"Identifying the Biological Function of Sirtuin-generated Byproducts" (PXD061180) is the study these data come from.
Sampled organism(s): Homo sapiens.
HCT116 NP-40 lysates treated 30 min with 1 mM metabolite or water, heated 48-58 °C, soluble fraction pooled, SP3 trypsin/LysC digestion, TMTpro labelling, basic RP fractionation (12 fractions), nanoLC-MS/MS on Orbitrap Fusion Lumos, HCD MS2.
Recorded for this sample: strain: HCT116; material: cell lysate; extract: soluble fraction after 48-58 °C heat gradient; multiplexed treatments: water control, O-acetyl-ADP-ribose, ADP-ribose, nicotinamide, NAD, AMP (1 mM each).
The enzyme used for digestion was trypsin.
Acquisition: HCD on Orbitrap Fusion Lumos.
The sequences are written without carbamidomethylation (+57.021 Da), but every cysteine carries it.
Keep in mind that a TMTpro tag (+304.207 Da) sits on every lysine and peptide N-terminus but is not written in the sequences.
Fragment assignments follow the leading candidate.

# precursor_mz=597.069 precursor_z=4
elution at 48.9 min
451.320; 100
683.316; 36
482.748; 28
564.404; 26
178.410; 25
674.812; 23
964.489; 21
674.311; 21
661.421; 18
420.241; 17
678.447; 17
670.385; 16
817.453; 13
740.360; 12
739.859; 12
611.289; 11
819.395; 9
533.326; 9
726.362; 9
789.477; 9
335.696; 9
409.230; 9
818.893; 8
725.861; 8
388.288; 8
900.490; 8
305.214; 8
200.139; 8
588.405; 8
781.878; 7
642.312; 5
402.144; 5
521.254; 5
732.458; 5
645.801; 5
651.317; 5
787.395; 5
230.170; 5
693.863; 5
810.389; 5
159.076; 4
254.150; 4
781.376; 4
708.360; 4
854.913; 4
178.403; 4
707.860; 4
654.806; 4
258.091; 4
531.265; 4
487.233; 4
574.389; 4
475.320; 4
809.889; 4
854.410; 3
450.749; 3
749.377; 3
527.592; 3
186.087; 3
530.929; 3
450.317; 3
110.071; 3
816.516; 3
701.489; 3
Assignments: y1 +K 451.320, y2 +I 564.404, y3 +N 678.447, b1 +D 420.241, b2 +I 533.326, b3 +H 670.385, b3++ 335.696, b4 +F 817.453, b4++ 409.230, b5 +M(ox) 964.489, b5++ 482.748, b7++ +PC 611.289, b8++ +S 654.806, b9++ +G 683.316, b10++ +L 739.859, b12++ +TG 818.893, b13++ +A 854.410, y3-NH3 661.421, y4-NH3 732.458, y5-NH3 789.477, b5-CH4SO 900.490, b8-H2O++ 645.801, b9-H2O++ 674.311, b11-H2O++ 781.376, b12-H2O++ 809.889, int TG 159.076, int AN 186.087, int PC 258.091, int PCSG 402.144, imm H 110.071, tag ion 305.214, b9-H2O++ M+1 674.812, b10++ M+1 740.360, b11-H2O++ M+1 781.878, b12-H2O++ M+1 810.389, b12++ M+1 819.395, b13++ M+1 854.913
Sequence: DIHFM(ox)PCSGLTGANIK
Confidence: possible
Other contenders: DIHFM(ox)PCSGLTGANLK [possible]
Observed mass: 2384.247 Da